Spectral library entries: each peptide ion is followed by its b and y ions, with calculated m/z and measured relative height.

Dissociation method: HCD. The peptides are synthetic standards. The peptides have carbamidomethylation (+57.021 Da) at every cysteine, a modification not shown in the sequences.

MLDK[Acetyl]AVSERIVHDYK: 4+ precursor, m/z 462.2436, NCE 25
147.113, 6 y1; 245.132, 18 b2;
265.636, 1 b4++; 301.154, 1 b5++;
310.176, 48 y2; 360.159, 2 b3;
382.868, 3 y9+++; 415.891, 6 y10+++;
425.203, 5 y3; 439.570, 4 y11+++;
465.761, 1 y7++; 496.272, 18 y12+++;
512.933, 11 b13+++; 530.264, 15 b4;
534.614, 83 y13+++; 536.776, 3 b9++;
562.262, 7 y4; 572.309, 98 y14+++;
573.799, 92 y9++; 601.301, 15 b5;
623.333, 56 y10++; 658.852, 100 y11++;
661.330, 2 y5; 743.904, 21 y12++;
801.418, 29 y13++

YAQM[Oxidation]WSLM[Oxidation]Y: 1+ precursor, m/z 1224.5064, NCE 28
235.108, 5 b2; 329.117, 39 y2;
363.166, 54 b3; 442.201, 27 y3;
510.202, 100 b4; 529.233, 18 y4;
696.281, 70 b5; 715.312, 74 y5;
783.313, 46 b6; 862.347, 29 y6;
896.397, 43 b7; 990.406, 18 y7;
1043.432, 33 b8

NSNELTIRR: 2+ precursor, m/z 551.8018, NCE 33
175.119, 100 y1; 202.082, 44 b2;
273.180, 3 y4++; 316.125, 13 b3;
329.722, 41 y5++; 331.220, 7 y2;
394.243, 12 y6++; 444.304, 7 y3;
445.168, 24 b4; 451.264, 24 y7++;
494.780, 44 y8++; 545.352, 23 y4;
558.252, 4 b5; 658.436, 22 y5;
659.299, 3 b6; 787.478, 9 y6;
901.521, 15 y7; 928.485, 39 b8

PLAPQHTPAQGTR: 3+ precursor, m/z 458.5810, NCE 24
211.144, 33 b2; 282.181, 18 b3;
315.172, 26 y6++; 322.679, 23 b6++;
333.188, 2 y3; 365.696, 7 y7++;
373.203, 56 b7++; 434.225, 8 y8++;
461.247, 4 y4; 498.254, 2 y9++;
507.293, 10 b5; 532.284, 4 y5;
546.781, 51 y10++; 582.299, 73 y11++;
629.337, 100 y6; 638.841, 27 y12++;
644.352, 7 b6; 730.384, 15 y7;
745.399, 4 b7; 867.443, 6 y8

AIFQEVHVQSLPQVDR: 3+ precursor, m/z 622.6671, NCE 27
175.119, 3 y1; 185.128, 17 b2;
307.666, 10 y5++; 332.197, 2 b3;
389.214, 1 y3; 517.273, 2 y4;
521.288, 1 y9++; 570.296, 2 b10++;
589.817, 9 y10++; 614.326, 30 y5;
639.352, 7 y11++; 703.873, 14 y12++;
727.410, 2 y6; 767.902, 17 y13++;
814.442, 9 y7; 841.436, 100 y14++;
924.494, 1 b8; 942.500, 9 y8;
1041.569, 5 y9; 1139.584, 1 b10;
1178.628, 4 y10

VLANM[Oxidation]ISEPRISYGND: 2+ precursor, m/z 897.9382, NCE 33
134.045, 1 y1; 213.160, 41 b2;
248.088, 7 y2; 284.197, 9 b3;
305.109, 5 y3; 398.240, 9 b4;
468.173, 4 y4; 545.275, 12 b5;
555.205, 2 y5; 658.359, 3 b6;
664.356, 2 b12++; 824.390, 4 y7;
874.434, 1 b8; 921.442, 100 y8;
1050.485, 17 y9; 1127.588, 1 b10;
1137.517, 86 y10; 1240.672, 1 b11;
1250.601, 38 y11; 1327.704, 2 b12;
1397.637, 6 y12; 1511.679, 4 y13;
1582.717, 6 y14